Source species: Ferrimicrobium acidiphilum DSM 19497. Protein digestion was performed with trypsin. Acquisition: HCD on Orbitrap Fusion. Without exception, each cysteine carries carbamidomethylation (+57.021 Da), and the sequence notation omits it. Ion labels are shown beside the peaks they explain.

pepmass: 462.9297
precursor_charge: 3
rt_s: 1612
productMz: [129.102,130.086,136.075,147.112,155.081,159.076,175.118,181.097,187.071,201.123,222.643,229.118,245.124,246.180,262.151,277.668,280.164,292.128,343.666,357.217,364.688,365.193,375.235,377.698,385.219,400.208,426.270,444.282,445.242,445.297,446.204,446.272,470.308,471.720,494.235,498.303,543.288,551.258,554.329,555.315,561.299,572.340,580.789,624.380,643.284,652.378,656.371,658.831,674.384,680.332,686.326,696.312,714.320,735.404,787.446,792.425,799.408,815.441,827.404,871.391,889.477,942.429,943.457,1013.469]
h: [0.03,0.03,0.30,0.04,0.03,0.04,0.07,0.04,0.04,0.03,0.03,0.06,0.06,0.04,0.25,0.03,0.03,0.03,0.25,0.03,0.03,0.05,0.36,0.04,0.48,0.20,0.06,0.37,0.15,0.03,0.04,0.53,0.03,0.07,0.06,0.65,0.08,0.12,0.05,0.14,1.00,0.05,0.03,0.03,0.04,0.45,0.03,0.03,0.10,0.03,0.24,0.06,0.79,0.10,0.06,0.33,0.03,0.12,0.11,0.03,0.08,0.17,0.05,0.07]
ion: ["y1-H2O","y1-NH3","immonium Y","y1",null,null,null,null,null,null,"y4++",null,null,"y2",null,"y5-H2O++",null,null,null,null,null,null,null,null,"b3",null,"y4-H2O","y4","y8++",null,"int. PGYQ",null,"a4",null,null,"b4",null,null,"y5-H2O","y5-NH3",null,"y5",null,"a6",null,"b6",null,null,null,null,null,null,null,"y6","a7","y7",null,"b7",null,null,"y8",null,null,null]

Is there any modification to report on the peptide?
None to report.

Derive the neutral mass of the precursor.
Multiplying (m/z − 1.00728) by 3 gives a neutral mass of 1385.767 Da.

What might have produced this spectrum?
- RLDLPGYQPTVK, probability 0.99
Looks chimeric with: AGVHEGYLDALSR/3 at m/z 463.24, with y1 175.118, y2 262.151, b4 365.193, y3 375.235, y4 446.272, b5 494.235, b6 551.258, y5 561.299, y6 674.384, b7 714.320, b8 827.404, b9 942.429, b10 1013.469